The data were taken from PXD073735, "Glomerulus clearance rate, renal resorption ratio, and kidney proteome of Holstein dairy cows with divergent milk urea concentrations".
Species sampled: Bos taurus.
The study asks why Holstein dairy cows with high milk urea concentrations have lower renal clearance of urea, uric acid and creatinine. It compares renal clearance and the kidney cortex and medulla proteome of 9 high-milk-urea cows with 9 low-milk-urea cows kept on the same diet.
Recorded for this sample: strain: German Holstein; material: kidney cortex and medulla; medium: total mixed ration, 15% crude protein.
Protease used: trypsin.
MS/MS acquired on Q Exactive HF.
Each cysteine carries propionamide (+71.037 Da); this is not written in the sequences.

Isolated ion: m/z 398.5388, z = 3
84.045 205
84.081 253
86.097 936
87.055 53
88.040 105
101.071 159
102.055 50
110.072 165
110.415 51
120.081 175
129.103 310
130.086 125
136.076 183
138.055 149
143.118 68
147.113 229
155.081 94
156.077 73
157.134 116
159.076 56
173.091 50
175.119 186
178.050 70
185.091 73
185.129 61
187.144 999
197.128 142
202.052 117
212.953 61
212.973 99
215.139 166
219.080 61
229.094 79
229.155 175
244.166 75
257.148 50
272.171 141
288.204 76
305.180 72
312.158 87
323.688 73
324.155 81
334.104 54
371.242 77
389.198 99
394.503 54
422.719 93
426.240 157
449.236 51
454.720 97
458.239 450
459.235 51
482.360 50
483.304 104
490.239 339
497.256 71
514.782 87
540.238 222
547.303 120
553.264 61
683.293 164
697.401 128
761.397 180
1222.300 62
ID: TLAM[+15.9949]DVM[+15.9949]KPR
P(correct): 99%
Lower-ranked matches: none found
Molecular formula: C49H88N14O16S2 | Precursor error: +0.1 ppm | Explained intensity: 49% | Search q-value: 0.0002 | Taxon: Bos taurus | Observed mass: 1192.595 Da
Peak identities:
84.081	K-NH3 immonium
86.097	L/I immonium
88.040	D immonium
175.119	y_1
187.144	a_2
197.128	b_2-H2O
215.139	b_2
272.171	y_2
323.688	y_5 2+
334.104	AM[+15.9949]D internal
422.719	y_7-CH4SO 2+
454.720	y_7 2+
458.239	y_8-CH4SO 2+
483.304	y_4-CH4SO
490.239	y_8 2+
547.303	y_4
697.401	y_6-CH4SO
761.397	y_6